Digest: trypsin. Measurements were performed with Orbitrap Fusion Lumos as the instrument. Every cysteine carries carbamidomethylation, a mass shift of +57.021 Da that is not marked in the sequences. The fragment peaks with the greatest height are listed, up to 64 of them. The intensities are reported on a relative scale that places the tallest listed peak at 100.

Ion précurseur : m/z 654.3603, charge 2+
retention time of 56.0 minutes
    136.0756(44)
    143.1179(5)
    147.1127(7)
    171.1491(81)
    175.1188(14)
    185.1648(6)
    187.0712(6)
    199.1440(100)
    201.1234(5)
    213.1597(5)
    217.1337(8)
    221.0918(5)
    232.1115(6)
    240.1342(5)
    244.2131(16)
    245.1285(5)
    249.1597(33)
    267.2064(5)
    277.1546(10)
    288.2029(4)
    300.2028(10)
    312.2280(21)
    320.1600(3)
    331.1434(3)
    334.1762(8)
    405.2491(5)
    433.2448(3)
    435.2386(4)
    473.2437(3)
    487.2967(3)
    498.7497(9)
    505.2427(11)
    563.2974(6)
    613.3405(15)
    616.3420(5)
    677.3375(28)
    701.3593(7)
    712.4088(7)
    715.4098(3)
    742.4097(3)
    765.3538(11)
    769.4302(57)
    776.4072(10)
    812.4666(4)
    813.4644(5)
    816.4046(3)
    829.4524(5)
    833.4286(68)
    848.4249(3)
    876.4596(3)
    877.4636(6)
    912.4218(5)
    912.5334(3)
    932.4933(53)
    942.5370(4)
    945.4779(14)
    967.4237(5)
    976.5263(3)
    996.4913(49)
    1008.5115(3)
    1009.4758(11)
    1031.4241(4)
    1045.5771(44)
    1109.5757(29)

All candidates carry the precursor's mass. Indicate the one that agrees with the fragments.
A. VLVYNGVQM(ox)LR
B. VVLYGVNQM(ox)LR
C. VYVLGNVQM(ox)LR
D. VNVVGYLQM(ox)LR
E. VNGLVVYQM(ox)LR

Candidate B: VVLYGVNQM(ox)LR. The counts of b and y ions that match are 9 for A, 12 for B, 7 for C, 4 for D and 4 for E.

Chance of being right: 99%
What each peak is: 136.0756 [imm Y], 171.1491 [a2], 175.1188 [y1], 185.1648 [internal VL-28], 199.1440 [b2], 213.1597 [internal VL], 249.1597 [internal LY-28], 277.1546 [internal LY], 288.2029 [y2], 312.2280 [b3], 320.1600 [internal YGV], 334.1762 [internal LYG], 433.2448 [internal VLYG], 435.2386 [y3], 498.7497 [y8^2], 563.2974 [y4], 613.3405 [y5-64], 677.3375 [y5], 712.4088 [y6-64], 769.4302 [y7-64], 776.4072 [y6], 816.4046 [y7-17], 833.4286 [y7], 932.4933 [y8-64], 996.4913 [y8], 1045.5771 [y9-64], 1109.5757 [y9]
Probably co-isolated: YGM(ox)LNVEAGIAR, charge 2, m/z 655.33; its peaks: 221.0918 [b2], 487.2967 [y5], 616.3420 [y6], 715.4098 [y7], 829.4524 [y8], 942.5370 [y9]